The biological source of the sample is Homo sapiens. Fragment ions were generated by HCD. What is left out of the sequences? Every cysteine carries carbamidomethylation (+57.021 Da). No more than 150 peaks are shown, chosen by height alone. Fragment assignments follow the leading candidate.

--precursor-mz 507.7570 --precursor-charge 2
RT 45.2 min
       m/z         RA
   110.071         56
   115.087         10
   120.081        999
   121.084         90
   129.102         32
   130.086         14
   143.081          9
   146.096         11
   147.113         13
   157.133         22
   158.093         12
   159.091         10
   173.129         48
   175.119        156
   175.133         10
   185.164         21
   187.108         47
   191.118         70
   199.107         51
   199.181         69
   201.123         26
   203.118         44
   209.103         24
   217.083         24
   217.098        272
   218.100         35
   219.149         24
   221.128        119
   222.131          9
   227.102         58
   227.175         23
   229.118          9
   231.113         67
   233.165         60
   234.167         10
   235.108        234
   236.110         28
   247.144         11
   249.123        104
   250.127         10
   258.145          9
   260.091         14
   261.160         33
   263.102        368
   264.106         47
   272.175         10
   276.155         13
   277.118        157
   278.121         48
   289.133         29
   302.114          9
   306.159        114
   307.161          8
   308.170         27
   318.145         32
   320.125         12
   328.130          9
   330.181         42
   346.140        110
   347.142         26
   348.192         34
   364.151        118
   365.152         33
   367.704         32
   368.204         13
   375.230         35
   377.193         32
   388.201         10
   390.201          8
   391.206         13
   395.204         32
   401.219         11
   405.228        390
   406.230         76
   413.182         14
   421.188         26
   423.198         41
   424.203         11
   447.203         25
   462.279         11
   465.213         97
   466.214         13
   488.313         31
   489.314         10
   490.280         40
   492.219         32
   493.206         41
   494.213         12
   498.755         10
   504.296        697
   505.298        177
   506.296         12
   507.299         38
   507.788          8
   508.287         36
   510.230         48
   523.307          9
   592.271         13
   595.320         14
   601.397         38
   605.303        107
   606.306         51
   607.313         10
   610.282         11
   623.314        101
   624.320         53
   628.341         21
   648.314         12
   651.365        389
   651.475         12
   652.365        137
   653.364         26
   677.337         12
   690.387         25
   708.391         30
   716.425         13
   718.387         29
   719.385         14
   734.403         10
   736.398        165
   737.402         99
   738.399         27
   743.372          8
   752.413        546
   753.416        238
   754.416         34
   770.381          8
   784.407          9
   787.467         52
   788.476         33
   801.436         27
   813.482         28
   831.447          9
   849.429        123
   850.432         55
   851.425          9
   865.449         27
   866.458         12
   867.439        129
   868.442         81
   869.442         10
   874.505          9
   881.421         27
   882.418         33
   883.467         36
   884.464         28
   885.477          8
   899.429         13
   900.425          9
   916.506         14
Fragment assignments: 175.119 y1 +R | 306.159 y2 +M | 405.228 y3 +V | 504.296 y4 +V | 651.365 y5 +F | 752.413 y6 +T | 867.439 y7 +D | 263.102 b2 +FD | 364.151 b3 +T | 610.282 b5 +FV | 158.093 y1-NH3 | 289.133 y2-NH3 | 388.201 y3-NH3 | 734.403 y6-H2O | 367.704 y6-H2O 2+ | 849.429 y7-H2O | 346.140 b3-H2O | 493.206 b4-H2O | 592.271 b5-H2O | 235.108 a2 | 498.755 precursor-H2O 2+ | 217.083 internal-DT | 219.149 internal-FV-CO | 221.128 internal-TF-CO | 231.113 internal-TF-H2O | 247.144 internal-FV | 249.123 internal-TF | 330.181 internal-TFV-H2O | 348.192 internal-TFV | 120.081 imm. F | 121.084 imm. F isotope | 222.131 internal-TF-CO isotope | 236.110 a2 isotope | 250.127 internal-TF isotope | 264.106 b2 isotope | 307.161 y2 isotope | 347.142 b3-H2O isotope | 365.152 b3 isotope | 368.204 y6-H2O 2+ isotope | 406.230 y3 isotope | 494.213 b4-H2O isotope | 505.298 y4 isotope | 652.365 y5 isotope | 653.364 y5 2nd isotope | 753.416 y6 isotope | 754.416 y6 2nd isotope | 850.432 y7-H2O isotope | 868.442 y7 isotope | 869.442 y7 2nd isotope
Top candidate: FDTFVVMR
Chance of being right: 0.99
PTMs: none
Chemical formula: C47H71N11O12S
Theoretical neutral mass: 1013.5004 Da
Precursor mass error: -1.0 ppm
Share of listed intensity explained: 65%
Source protein: Ubiquitin-like modifier-activating enzyme ATG7 (ATG7, O95352)
Position in protein: 502-509
Precursor neutral mass: 1013.499 Da